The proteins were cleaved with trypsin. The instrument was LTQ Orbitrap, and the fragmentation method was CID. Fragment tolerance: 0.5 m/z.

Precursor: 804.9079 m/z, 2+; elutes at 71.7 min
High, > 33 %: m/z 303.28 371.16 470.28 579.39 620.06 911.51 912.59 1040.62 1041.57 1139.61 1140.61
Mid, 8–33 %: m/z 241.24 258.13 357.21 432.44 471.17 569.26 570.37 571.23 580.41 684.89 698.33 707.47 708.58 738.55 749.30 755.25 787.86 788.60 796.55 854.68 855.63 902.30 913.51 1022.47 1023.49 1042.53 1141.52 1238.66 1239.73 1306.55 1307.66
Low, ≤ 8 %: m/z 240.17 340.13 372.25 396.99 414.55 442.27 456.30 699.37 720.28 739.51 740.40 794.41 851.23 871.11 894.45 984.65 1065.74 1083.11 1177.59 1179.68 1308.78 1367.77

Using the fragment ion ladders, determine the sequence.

Precursor (2+) at m/z 804.9079: neutral mass 1607.801 Da.

The y series is read from the C-terminus and starts from water plus a proton (19.018):
y2 303.28: +284.26 = a gap that may be F + H, or H + M(+15.99), or K/Q + R (this step gives no order)
y3 432.44: +129.16 = E
y4 579.39: +146.95 = F
y5 707.47: +128.08 = K/Q
y6 854.68: +147.21 = F
y7 911.51: +56.83 = G
y8 1040.62: +129.11 = E
y9 1139.61: +98.99 = V
y10 1238.66: +99.05 = V
y11 1367.77: +129.11 = E
Remainder from the last y ion to MH+: 241.04 = a gap that may be K/Q + L/I (this step gives no order)

Take a proton (1.007) as the start and read the b series from the N-terminus:
b(n) 371.16: +370.15 = residues not identified by this step
b(n) 470.28: +99.12 = V
b(n) 569.26: +98.98 = V
b(n) 698.33: +129.07 = E
b(n) 1177.59: +479.26 = residues not identified by this step
b(n) 1306.55: +128.96 = E
Whole peptide (MH+, less water) minus the last b ion: 284.25 = a gap that may be F + H, or H + M(+15.99), or K/Q + R (this step gives no order)

Together the steps give (241.04 Da)EVVEGF(K/Q)FE(284.26 Da), with each open stretch written as its mass.

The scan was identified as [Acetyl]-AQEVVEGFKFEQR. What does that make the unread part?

241.04 = [Acetyl]-AQ (calculated 241.106)
284.26 = QR (calculated 284.160)
The whole peptide comes to 1607.794 Da, against 1607.801 measured.

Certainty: 99%
Assignments: {"911.51": "y7", "1040.62": "y8", "1139.61": "y9", "912.59": "y7 isotope", "1041.57": "y8 isotope", "371.16": "b3", "1140.61": "y9 isotope", "579.39": "y4", "303.28": "y2", "470.28": "b4", "620.06": "y10++", "707.47": "y5", "569.26": "b5", "1238.66": "y10", "580.41": "y4 isotope", "1306.55": "b11", "1307.66": "b11 isotope", "854.68": "y6", "1022.47": "y8-H2O", "1239.73": "y10 isotope", "698.33": "b6", "432.44": "y3", "1177.59": "b10", "372.25": "b3 isotope", "456.30": "y7++", "442.27": "a4", "699.37": "b6 isotope", "1367.77": "y11", "894.45": "y7-NH3"}